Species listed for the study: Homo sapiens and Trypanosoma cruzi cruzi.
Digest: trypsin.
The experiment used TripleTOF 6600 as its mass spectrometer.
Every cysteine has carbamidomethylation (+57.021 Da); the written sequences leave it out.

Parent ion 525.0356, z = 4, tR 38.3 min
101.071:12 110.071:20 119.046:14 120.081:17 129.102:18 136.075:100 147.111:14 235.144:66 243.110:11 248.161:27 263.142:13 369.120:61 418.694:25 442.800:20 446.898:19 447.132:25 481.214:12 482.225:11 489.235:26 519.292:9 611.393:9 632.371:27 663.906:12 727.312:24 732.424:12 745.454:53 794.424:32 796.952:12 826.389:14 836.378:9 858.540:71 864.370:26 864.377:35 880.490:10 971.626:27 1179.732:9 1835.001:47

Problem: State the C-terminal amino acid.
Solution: The residue is lysine (K).

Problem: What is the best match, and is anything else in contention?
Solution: YVGGQEHFAHLLILRDTK (very strong)

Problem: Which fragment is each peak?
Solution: 147.111 y1, 248.161 y2, 519.292 y4, 632.371 y5, 745.454 y6, 858.540 y7, 971.626 y8, 1179.732 y10, 663.906 y11++, 732.424 y12++, 796.952 y13++, 1835.001 y16, 263.142 b2, 129.102 y1-H2O, 880.490 y15-H2O++, 235.144 a2, 243.110 int. GGQ, 101.071 Imm-Q, 110.071 Imm-H, 120.081 Imm-F, 136.075 Imm-Y

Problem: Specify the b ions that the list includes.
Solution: b2.

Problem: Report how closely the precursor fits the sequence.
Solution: Calc. m/z 525.0365, error -1.6 ppm.